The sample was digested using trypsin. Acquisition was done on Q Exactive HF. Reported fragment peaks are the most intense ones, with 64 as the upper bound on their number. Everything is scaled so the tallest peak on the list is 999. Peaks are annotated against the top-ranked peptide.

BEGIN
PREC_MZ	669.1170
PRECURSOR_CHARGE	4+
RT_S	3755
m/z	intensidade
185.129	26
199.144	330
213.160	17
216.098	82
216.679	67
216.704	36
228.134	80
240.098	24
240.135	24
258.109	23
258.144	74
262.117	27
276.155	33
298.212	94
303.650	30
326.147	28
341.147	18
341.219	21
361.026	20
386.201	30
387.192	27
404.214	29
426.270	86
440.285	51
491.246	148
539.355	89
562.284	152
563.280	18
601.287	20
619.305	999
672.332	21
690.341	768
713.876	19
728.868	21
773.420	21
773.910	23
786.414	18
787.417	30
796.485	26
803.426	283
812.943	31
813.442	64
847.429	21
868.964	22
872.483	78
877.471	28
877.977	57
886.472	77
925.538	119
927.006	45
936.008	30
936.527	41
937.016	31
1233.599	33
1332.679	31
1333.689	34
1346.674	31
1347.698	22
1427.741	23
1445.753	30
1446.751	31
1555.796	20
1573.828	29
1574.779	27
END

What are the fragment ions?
[(276.16, "y2+ +EK"), (404.21, "y3+ +Q"), (491.25, "y4+ +S"), (562.28, "y5+ +A"), (619.31, "y6+ +G"), (690.34, "y7+ +A"), (803.43, "y8+ +L"), (199.14, "b2+ +VV"), (298.21, "b3+ +V"), (426.27, "b4+ +Q"), (539.36, "b5+ +L"), (796.49, "b7+ +KE"), (925.54, "b8+ +E"), (812.94, "b15++"), (936.01, "b17++ +FV"), (258.14, "y2-H2O+"), (386.20, "y3-H2O+"), (672.33, "y7-H2O+"), (877.47, "b16-H2O++"), (877.98, "b16-NH3++"), (927.01, "b17-H2O++"), (185.13, "int. LA"), (213.16, "int. VL"), (216.10, "int. SQ"), (228.13, "int. VQ"), (240.10, "int. EQ-H2O"), (258.11, "int. EQ"), (262.12, "int. GGF"), (341.22, "int. VQL"), (440.29, "int. VVQL")]

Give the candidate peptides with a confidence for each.
VVVQLKEEKEQTVGGFVLAGASQEK (confident)

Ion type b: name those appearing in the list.
b2, b3, b4, b5, b7, b8, b15 and b17.

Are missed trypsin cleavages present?
2, C-terminal to K6 and K9.